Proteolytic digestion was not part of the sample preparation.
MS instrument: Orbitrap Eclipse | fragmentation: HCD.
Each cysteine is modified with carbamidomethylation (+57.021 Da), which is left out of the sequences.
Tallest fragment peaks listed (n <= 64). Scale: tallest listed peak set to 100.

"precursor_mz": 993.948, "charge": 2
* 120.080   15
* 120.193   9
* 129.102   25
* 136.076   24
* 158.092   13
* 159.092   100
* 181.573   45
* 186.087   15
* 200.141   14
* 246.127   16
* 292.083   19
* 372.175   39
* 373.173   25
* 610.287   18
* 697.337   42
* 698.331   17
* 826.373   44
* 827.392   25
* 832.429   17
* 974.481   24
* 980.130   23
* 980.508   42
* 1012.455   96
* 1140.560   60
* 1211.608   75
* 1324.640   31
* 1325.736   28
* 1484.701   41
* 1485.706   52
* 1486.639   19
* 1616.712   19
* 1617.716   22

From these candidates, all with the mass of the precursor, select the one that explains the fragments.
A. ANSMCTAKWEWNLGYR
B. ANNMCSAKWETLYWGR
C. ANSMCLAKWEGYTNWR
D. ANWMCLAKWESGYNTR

D.

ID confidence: almost certain, 99%
Explained peaks:
mz,ion
159.09,W immonium
1012.46,y8
1140.56,y9
1485.71,y12 isotope
826.37,y7
697.34,y6
1484.70,y12
1324.64,y11
136.08,Y immonium
610.29,y5
186.09,b2
200.14,AK internal
158.09,a2